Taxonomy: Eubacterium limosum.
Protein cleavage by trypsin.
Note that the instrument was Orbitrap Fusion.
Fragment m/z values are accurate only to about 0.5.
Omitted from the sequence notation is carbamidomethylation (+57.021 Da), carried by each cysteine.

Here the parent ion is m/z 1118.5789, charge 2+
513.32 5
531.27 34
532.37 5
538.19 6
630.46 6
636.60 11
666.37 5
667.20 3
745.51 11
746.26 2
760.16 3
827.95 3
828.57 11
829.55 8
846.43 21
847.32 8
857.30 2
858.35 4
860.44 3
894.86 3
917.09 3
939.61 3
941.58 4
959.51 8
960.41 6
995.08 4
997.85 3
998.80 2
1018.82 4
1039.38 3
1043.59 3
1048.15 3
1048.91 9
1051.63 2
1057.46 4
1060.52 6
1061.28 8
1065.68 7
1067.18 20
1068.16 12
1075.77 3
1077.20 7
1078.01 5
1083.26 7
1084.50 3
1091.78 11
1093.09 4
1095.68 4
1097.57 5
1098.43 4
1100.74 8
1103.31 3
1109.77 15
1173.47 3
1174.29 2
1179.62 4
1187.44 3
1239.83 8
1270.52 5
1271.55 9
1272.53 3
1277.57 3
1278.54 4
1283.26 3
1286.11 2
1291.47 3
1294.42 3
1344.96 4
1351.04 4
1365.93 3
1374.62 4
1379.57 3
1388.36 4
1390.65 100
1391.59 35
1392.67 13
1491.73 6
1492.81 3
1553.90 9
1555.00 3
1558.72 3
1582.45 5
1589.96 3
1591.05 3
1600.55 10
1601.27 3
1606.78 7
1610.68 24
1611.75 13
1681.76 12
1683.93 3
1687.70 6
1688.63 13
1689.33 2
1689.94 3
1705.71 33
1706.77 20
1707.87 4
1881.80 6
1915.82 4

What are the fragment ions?
513.32 (y5-H2O), 531.27 (y5), 532.37 (y5 isotope), 538.19 (b5-NH3), 630.46 (y6), 666.37 (b7-NH3), 667.20 (b7-NH3 isotope), 745.51 (y7), 846.43 (b8), 847.32 (b8 isotope), 858.35 (y8), 959.51 (y9), 960.41 (y9 isotope), 1039.38 (b10-H2O), 1057.46 (b10), 1097.57 (b11-NH3), 1098.43 (b11-NH3 isotope), 1109.77 (precursor-H2O++), 1179.62 (y11), 1277.57 (b12), 1390.65 (y13), 1391.59 (y13 isotope), 1491.73 (b14), 1492.81 (b14 isotope), 1553.90 (y14), 1555.00 (y14 isotope), 1606.78 (b15), 1610.68 (y15), 1611.75 (y15 isotope), 1681.76 (y16), 1687.70 (b16-H2O), 1688.63 (b16-NH3), 1705.71 (b16), 1706.77 (b16 isotope), 1881.80 (y18)

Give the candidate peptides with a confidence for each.
QLLAEAGYPNGYTIDVPLSSK
Estimated confidence: 99%
Also possible: none found

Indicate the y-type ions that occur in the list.
y5, y6, y7, y8, y9, y11, y13, y14, y15, y16 and y18.

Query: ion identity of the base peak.
The identity of the m/z 1390.65 peak is y13: the last 13 residues (PNGYTIDVPLSSK), charge 1+.

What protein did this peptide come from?
ABC transporter substrate-binding protein (B2M23_13675, A0AAC9QVZ9), residues 357 to 377.

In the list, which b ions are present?
b8, b10, b12, b14, b15 and b16.